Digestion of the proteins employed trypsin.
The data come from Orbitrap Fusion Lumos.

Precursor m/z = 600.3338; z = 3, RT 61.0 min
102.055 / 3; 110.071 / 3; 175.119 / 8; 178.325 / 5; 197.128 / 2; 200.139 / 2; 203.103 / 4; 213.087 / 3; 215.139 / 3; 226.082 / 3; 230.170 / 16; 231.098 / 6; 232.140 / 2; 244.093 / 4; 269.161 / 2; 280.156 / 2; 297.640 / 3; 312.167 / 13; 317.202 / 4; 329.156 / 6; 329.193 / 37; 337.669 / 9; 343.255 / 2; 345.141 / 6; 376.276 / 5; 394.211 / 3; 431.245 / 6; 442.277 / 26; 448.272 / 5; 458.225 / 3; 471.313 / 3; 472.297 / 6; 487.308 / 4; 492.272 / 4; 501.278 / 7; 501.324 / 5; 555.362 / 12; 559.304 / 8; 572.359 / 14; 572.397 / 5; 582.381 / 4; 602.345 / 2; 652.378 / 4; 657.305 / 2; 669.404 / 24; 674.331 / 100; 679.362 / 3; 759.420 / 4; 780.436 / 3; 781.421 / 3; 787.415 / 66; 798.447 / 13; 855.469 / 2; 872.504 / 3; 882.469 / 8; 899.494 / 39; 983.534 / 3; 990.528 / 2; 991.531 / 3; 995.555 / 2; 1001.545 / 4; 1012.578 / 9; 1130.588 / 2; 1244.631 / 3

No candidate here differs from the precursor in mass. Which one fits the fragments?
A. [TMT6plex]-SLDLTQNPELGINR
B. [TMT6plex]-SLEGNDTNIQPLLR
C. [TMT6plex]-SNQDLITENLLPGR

(C)

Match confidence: 99%
Fragment assignments: y1 (175.12), y2 (232.14), y3 (329.19), y4 (442.28), y5 (555.36), y6 (669.40), y7 (798.45), y8 (899.49), y9 (1012.58), b1 (317.20), b2 (431.25), b3 (559.30), b4 (674.33), b5 (787.42), b7 (1001.55), b8 (1130.59), b9 (1244.63), y3-17 (312.17), y6-17 (652.38), y7-18 (780.44), y7-17 (781.42), y8-17 (882.47), y9-17 (995.56), b4-17 (657.31), b7-18 (983.53), a5 (759.42), int. IT-18 (197.13), int. TE-28 (203.10), int. TE-18 (213.09), int. IT (215.14), int. TE (231.10), int. QD (244.09), int. TEN (345.14), int. ITEN (458.23), immonium E (102.06), intact tag (230.17)